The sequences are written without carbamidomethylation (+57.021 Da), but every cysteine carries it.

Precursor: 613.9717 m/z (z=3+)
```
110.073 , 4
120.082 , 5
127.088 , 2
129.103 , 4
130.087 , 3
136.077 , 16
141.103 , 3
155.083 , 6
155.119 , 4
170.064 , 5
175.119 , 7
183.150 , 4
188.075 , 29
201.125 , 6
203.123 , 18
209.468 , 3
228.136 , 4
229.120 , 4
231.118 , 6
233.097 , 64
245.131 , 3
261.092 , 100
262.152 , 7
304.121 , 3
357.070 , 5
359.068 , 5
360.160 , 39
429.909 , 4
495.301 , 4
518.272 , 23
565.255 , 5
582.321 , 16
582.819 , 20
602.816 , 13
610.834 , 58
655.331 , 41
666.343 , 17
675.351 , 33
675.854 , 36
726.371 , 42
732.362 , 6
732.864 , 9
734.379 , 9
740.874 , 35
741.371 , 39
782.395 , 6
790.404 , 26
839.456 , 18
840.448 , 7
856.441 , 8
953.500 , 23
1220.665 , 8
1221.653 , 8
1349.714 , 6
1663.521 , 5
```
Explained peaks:
y1 175.119
y2 262.152
y4 518.272
y5 655.331
y6 726.371
y7 839.456
y8 953.500
y10^2+ 582.321
y11 1220.665
y11^2+ 610.834
y12 1349.714
y12^2+ 675.351
y13^2+ 740.874
y14^2+ 790.404
b2 261.092
b3 360.160
y2-17 245.131
y12-18^2+ 666.343
y13-17^2+ 732.362
a2 233.097
internal-GP-28 127.088
internal-GP 155.083
internal-EV-28 201.125
internal-VM-28 203.123
internal-LN 228.136
internal-EV 229.120
internal-VM 231.118
H immonium 110.073
y10^2+ iso1 582.819
y12^2+ iso1 675.854
y13-17^2+ iso1 732.864
y13^2+ iso1 741.371
Proposed sequence: MEVMEGPLNLAHQQSR (very high, 99%)
Chemical formula: C76H126N24O25S2
Calculated mass: 1838.8767 Da
Precursor error: +9.0 ppm
Share of listed intensity explained: 82%
Cleavages seen: 12 of 15
Residues whose order the peaks leave open: M1-E2, P7-L8

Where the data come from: The sample comes from Homo sapiens. Digested with trypsin. Which fragmentation method? HCD.